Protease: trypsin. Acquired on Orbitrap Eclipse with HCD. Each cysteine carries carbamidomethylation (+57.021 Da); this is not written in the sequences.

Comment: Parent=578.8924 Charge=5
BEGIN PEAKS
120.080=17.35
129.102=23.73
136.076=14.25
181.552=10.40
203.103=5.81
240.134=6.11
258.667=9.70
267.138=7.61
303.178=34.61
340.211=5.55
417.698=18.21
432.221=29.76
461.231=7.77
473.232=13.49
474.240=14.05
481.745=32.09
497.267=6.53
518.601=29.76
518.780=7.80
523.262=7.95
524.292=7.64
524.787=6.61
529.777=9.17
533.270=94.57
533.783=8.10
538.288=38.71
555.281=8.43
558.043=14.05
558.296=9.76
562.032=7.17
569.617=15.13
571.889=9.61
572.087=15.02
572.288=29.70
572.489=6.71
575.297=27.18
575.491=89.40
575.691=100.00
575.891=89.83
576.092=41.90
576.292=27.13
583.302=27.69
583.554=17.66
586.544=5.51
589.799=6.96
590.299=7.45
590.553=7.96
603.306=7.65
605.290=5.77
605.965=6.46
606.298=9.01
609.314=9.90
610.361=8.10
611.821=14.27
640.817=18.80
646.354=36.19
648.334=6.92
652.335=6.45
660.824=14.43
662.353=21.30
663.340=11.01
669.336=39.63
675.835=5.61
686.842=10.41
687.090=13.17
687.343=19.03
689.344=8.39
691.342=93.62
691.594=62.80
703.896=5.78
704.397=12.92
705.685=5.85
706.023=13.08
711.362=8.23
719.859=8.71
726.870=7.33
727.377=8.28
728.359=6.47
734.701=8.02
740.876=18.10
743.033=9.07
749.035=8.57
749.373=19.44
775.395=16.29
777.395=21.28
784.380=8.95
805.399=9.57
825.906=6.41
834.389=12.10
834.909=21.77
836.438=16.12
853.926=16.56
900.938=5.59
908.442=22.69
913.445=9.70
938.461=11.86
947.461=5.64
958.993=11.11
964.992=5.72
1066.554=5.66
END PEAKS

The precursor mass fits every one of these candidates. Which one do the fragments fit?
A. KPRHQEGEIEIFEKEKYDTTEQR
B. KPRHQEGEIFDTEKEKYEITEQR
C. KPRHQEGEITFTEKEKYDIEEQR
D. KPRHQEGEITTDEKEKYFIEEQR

It's B: KPRHQEGEIFDTEKEKYEITEQR. Compare the matched b and y ions: 10 for A, 26 for B, 16 for C and 10 for D.

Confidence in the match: 99%
Fragment assignments: 120.080: Imm-F | 136.076: Imm-Y | 267.138: y4++ | 303.178: y2 | 432.221: y3 | 473.232: b8-NH3++ | 481.745: b8++ | 518.601: y12+++ | 529.777: b9-NH3++ | 533.270: y4 | 533.783: y8++ | 538.288: b9++ | 575.297: p-H2O^5 | 575.491: p-NH3^5 | 575.691: p-NH3^5 13C | 575.891: p-NH3^5 13C2 | 576.092: p-NH3^5 13C3 | 603.306: b10-NH3++ | 605.965: y14+++ | 606.298: y14+++ 13C | 611.821: b10++ | 646.354: y5 | 660.824: b11-NH3++ | 662.353: y10++ | 669.336: b11++ | 705.685: y17+++ | 706.023: b17+++ | 719.859: b12++ | 726.870: y11++ | 727.377: y11++ 13C | 749.035: b18+++ | 749.373: b18+++ 13C | 775.395: y6 | 777.395: y12++ | 784.380: b13++ | 825.906: y13-H2O++ | 834.909: y13++ | 908.442: y14++ | 938.461: y7 | 964.992: y15++ | 1066.554: y8